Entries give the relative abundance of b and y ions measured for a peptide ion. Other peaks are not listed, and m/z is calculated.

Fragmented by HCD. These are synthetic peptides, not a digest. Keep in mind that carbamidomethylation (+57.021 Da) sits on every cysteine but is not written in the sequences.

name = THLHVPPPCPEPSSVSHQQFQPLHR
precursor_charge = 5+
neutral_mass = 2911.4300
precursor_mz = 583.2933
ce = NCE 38
m/z | Rel. Int. | label
156.593 | 1 | y2(2+)
175.119 | 30 | y1
239.114 | 17 | b2
245.132 | 2 | b4(2+)
261.661 | 5 | y4(2+)
294.666 | 11 | b5(2+)
312.178 | 16 | y2
343.193 | 100 | b6(2+)
352.198 | 21 | b3
391.719 | 72 | b7(2+)
425.262 | 7 | y3
440.245 | 12 | b8(2+)
489.257 | 33 | b4
520.261 | 14 | b9(2+)
522.315 | 84 | y4
527.283 | 2 | y8(2+)
549.950 | 4 | y14(3+)
568.787 | 1 | b10(2+)
588.325 | 78 | b5
595.812 | 12 | y9(2+)
639.329 | 12 | y10(2+)
650.373 | 13 | y5
685.378 | 11 | b6
688.863 | 3 | y11(2+)
732.379 | 8 | y12(2+)
775.895 | 16 | y13(2+)
782.431 | 3 | b7
797.442 | 17 | y6
824.421 | 45 | y14(2+)
925.500 | 18 | y7
937.469 | 3 | y16(2+)
1039.514 | 4 | b9
1053.559 | 20 | y8
1190.618 | 6 | y9
1277.650 | 9 | y10
1376.718 | 1 | y11
//

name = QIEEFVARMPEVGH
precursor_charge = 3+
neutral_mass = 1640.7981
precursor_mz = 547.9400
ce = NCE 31
m/z | Rel. Int. | label
156.077 | 100 | y1
213.098 | 57 | y2
242.150 | 8 | b2
269.635 | 4 | y5(2+)
312.167 | 21 | y3
371.193 | 1 | b3
413.205 | 7 | y7(2+)
441.209 | 3 | y4
448.724 | 42 | y8(2+)
498.258 | 42 | y9(2+)
500.235 | 1 | b4
538.262 | 21 | y5
571.792 | 51 | y10(2+)
601.305 | 1 | b10(2+)
636.314 | 31 | y11(2+)
669.302 | 5 | y6
700.835 | 48 | y12(2+)
715.361 | 1 | b12(2+)
743.872 | 2 | b13(2+)
757.377 | 5 | y13(2+)
825.404 | 3 | y7
896.441 | 7 | y8
995.509 | 3 | y9
1142.578 | 2 | y10
//

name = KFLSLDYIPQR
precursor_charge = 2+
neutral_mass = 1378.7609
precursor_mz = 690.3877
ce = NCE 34
m/z | Rel. Int. | label
175.119 | 32 | y1
276.171 | 33 | b2
303.178 | 4 | y2
389.255 | 31 | b3
400.230 | 100 | y3
452.748 | 1 | y7(2+)
476.287 | 10 | b4
513.314 | 19 | y4
589.371 | 8 | b5
676.378 | 84 | y5
704.398 | 8 | b6
791.405 | 53 | y6
867.461 | 5 | b7
904.489 | 30 | y7
980.545 | 6 | b8
991.521 | 86 | y8
1104.605 | 80 | y9
1205.656 | 1 | b10
1251.673 | 30 | y10
//

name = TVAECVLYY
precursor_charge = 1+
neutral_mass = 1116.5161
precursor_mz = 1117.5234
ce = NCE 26
m/z | Rel. Int. | label
201.123 | 7 | b2
272.160 | 8 | b3
345.145 | 10 | y2
401.203 | 29 | b4
458.229 | 5 | y3
557.297 | 3 | y4
561.234 | 49 | b5
660.302 | 100 | b6
717.328 | 9 | y5
773.386 | 70 | b7
846.370 | 3 | y6
917.407 | 2 | y7
936.450 | 36 | b8
//

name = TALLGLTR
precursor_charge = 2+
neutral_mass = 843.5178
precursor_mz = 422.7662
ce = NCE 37
m/z | Rel. Int. | label
173.092 | 82 | b2
175.119 | 30 | y1
276.167 | 7 | y2
280.182 | 1 | y5(2+)
286.176 | 13 | b3
389.251 | 6 | y3
446.272 | 100 | y4
559.356 | 74 | y5
672.440 | 42 | y6
743.477 | 6 | y7
//

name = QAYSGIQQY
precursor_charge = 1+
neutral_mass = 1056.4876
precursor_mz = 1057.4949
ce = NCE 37
m/z | Rel. Int. | label
182.081 | 54 | y1
200.103 | 91 | b2
310.140 | 22 | y2
363.166 | 100 | b3
507.220 | 23 | b5
620.304 | 6 | b6
//

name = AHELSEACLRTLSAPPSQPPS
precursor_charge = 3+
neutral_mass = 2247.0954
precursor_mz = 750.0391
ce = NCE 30
m/z | Rel. Int. | label
203.103 | 32 | y2
209.103 | 16 | b2
300.155 | 100 | y3
338.146 | 14 | b3
428.214 | 1 | y4
451.230 | 4 | b4
538.262 | 1 | b5
584.282 | 1 | b10(2+)
612.299 | 1 | y6
634.806 | 2 | b11(2+)
667.305 | 2 | b6
691.348 | 2 | b12(2+)
709.352 | 4 | y7
734.864 | 4 | b13(2+)
738.342 | 2 | b7
770.383 | 7 | b14(2+)
818.909 | 4 | b15(2+)
867.421 | 1 | y9
867.436 | 1 | b16(2+)
898.372 | 1 | b8
910.952 | 1 | b17(2+)
974.981 | 2 | b18(2+)
1011.456 | 1 | b9
1167.557 | 1 | b10
1268.605 | 1 | b11
1381.689 | 1 | b12
1468.721 | 2 | b13
1539.758 | 10 | b14
//

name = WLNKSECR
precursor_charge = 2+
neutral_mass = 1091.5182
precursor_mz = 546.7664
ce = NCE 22
m/z | Rel. Int. | label
175.119 | 14 | y1
300.171 | 37 | b2
335.150 | 38 | y2
397.185 | 96 | y6(2+)
414.214 | 25 | b3
453.727 | 30 | y7(2+)
542.309 | 15 | b4
551.224 | 68 | y4
679.319 | 19 | y5
793.362 | 100 | y6
906.446 | 15 | y7
//

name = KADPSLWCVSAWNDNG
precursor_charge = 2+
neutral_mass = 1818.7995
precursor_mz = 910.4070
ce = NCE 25
m/z | Rel. Int. | label
190.082 | 17 | y2
200.139 | 5 | b2
305.109 | 14 | y3
315.166 | 41 | b3
419.152 | 39 | y4
499.251 | 12 | b5
605.231 | 45 | y5
612.335 | 63 | b6
676.269 | 11 | y6
701.335 | 9 | b12(2+)
758.356 | 11 | b13(2+)
763.301 | 33 | y7
798.414 | 87 | b7
815.870 | 20 | b14(2+)
862.369 | 11 | y8
872.891 | 15 | b15(2+)
958.445 | 29 | b8
1022.400 | 27 | y9
1057.514 | 100 | b9
1144.546 | 29 | b10
1208.479 | 17 | y10
1215.583 | 60 | b11
1401.662 | 29 | b12
//

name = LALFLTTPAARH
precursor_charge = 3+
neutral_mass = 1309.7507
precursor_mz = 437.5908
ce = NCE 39
m/z | Rel. Int. | label
156.077 | 66 | y1
185.128 | 64 | b2
276.156 | 37 | y5(2+)
298.213 | 20 | b3
312.178 | 4 | y2
326.680 | 3 | y6(2+)
383.215 | 14 | y3
445.281 | 6 | b4
454.252 | 42 | y4
551.305 | 100 | y5
652.353 | 19 | y6
753.400 | 36 | y7
857.513 | 2 | b8
866.484 | 12 | y8
1013.553 | 4 | y9
//

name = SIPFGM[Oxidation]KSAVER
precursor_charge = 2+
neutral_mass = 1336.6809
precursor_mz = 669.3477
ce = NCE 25
m/z | Rel. Int. | label
175.119 | 1 | y1
201.123 | 3 | b2
298.176 | 1 | b3
304.162 | 1 | y2
403.230 | 1 | y3
445.245 | 1 | b4
447.229 | 1 | y8(2+)
474.267 | 1 | y4
520.763 | 1 | y9(2+)
561.299 | 2 | y5
569.290 | 100 | y10(2+)
625.832 | 1 | y11(2+)
689.394 | 1 | y6
836.429 | 1 | y7
893.451 | 2 | y8
1040.519 | 1 | y9
1137.572 | 7 | y10
1163.577 | 1 | b11
//

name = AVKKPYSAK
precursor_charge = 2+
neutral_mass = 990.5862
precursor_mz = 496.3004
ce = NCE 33
m/z | Rel. Int. | label
147.113 | 32 | y1
171.113 | 11 | b2
218.150 | 8 | y2
299.208 | 2 | b3
305.182 | 14 | y3
411.248 | 38 | y7(2+)
427.303 | 4 | b4
460.782 | 13 | y8(2+)
468.245 | 9 | y4
565.298 | 100 | y5
693.393 | 55 | y6
774.451 | 3 | b7
821.488 | 49 | y7
845.488 | 7 | b8
//

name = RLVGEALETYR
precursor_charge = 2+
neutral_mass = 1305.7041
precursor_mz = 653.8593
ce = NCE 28
m/z | Rel. Int. | label
175.119 | 100 | y1
270.192 | 9 | b2
338.182 | 12 | y2
369.261 | 11 | b3
370.227 | 7 | b7(2+)
434.748 | 8 | b8(2+)
439.230 | 90 | y3
485.272 | 10 | b9(2+)
555.325 | 40 | b5
568.273 | 5 | y4
626.362 | 23 | b6
681.357 | 7 | y5
739.446 | 35 | b7
752.394 | 39 | y6
868.489 | 93 | b8
881.436 | 4 | y7
938.458 | 23 | y8
969.536 | 35 | b9
1037.526 | 28 | y9
1132.600 | 38 | b10
1150.610 | 52 | y10
//

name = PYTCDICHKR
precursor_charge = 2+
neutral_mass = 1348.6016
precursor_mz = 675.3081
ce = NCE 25
m/z | Rel. Int. | label
175.119 | 42 | y1
261.123 | 40 | b2
303.214 | 11 | y2
362.171 | 24 | b3
440.273 | 16 | y3
494.726 | 5 | y7(2+)
522.202 | 4 | b4
545.250 | 100 | y8(2+)
600.303 | 27 | y4
626.782 | 49 | y9(2+)
637.229 | 30 | b5
713.388 | 31 | y5
750.313 | 9 | b6
828.414 | 20 | y6
910.343 | 4 | b7
988.445 | 33 | y7
1047.402 | 12 | b8
1089.493 | 88 | y8
1175.497 | 30 | b9
1252.556 | 14 | y9
//